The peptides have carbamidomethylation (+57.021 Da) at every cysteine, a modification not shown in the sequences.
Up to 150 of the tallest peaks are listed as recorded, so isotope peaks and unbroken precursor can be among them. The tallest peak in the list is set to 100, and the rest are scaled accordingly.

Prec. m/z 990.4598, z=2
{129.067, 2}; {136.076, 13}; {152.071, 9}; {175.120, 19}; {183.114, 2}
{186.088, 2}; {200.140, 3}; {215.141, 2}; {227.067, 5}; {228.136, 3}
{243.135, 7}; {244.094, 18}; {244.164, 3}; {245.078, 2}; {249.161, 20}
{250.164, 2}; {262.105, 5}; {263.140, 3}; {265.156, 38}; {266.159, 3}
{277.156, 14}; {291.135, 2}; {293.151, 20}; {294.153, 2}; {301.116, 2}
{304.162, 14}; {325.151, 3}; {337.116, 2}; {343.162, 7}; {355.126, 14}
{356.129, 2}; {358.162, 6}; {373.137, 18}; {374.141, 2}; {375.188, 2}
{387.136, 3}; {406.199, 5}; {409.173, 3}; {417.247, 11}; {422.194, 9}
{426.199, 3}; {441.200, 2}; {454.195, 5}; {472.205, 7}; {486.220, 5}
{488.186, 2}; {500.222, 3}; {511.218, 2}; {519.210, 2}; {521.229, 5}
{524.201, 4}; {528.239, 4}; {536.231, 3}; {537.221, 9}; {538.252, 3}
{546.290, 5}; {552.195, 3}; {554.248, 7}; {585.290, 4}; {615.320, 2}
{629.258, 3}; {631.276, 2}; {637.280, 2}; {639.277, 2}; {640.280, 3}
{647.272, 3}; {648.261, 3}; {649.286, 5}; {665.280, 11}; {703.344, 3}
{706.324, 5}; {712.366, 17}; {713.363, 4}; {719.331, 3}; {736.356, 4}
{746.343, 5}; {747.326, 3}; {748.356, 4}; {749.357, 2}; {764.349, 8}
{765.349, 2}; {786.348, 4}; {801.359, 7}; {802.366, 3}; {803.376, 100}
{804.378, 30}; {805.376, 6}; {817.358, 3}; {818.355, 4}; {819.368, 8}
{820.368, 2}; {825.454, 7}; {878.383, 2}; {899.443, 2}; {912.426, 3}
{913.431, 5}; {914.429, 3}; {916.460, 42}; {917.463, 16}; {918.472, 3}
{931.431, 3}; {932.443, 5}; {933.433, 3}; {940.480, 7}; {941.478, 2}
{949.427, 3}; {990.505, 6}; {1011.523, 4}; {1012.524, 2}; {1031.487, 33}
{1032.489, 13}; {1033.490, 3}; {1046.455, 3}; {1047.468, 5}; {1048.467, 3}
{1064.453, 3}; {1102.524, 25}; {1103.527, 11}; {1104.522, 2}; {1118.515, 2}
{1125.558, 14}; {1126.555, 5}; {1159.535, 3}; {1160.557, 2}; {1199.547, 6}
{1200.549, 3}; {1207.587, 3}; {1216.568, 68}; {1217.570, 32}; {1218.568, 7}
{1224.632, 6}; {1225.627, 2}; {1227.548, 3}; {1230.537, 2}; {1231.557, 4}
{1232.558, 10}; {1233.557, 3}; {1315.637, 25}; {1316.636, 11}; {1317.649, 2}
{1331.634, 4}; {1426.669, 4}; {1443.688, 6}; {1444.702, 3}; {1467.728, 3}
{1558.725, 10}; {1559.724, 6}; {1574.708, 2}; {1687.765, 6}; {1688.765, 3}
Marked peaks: -
Likeliest peptide: unknown
Observed mass: 1978.905 Da

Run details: The sample analysed here came from Homo sapiens. Proteolysis: trypsin. Spectra from Q Exactive, fragmentation method HCD.